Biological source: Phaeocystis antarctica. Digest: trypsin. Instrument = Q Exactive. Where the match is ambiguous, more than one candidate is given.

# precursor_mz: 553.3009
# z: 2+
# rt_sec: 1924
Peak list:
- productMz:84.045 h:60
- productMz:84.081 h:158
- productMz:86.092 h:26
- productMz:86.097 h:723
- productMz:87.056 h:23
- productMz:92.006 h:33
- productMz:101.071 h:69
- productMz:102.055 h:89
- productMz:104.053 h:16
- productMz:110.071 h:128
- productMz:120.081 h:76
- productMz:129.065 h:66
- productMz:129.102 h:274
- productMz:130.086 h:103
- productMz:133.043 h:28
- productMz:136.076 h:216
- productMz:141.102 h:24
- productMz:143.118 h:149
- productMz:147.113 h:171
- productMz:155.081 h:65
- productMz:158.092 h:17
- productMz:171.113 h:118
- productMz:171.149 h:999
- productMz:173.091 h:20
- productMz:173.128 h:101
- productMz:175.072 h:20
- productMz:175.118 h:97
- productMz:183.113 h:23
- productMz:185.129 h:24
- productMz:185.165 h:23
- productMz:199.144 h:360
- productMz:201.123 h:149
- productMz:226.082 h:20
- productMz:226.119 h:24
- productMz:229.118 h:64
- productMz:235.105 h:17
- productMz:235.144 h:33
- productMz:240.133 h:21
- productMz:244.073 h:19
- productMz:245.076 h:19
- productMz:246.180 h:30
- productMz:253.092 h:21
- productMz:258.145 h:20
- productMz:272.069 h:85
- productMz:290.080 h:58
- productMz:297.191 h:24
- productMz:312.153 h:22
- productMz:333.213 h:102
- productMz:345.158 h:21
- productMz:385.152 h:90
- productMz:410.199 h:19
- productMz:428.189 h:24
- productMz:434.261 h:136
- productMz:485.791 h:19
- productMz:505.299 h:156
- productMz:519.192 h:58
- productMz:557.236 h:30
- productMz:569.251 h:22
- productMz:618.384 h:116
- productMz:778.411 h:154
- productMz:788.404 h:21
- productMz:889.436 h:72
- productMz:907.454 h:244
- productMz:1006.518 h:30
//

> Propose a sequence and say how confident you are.
VVEC(+57.02)LATSVK 99%

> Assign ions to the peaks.
171.149 a2 | 86.097 Imm-L/I | 199.144 b2 | 129.102 y1-H2O | 907.454 y8 | 147.113 y1 | 84.081 Imm-K-NH3 | 505.299 y5 | 778.411 y7 | 201.123 int VE-CO | 434.261 y4 | 618.384 y6 | 130.086 y1-NH3 | 333.213 y3 | 102.055 Imm-E | 272.069 int EC(+57.02)-H2O | 889.436 y8-H2O | 155.081 int AT-H2O | 229.118 int VE | 84.045 Imm-E-H2O | 290.080 int EC(+57.02) | 1006.518 y9 | 246.180 y2 | 133.043 Imm-C(cam) | 185.129 int LA | 345.158 int C(+57.02)LA | 173.091 int AT

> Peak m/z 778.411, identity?
mz=778.411; ion=y7; description=the last 7 residues (CLATSVK), charge 1+

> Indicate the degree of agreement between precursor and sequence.
The computed m/z is 553.2997; the error is therefore +2.1 ppm.

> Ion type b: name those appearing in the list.
b2.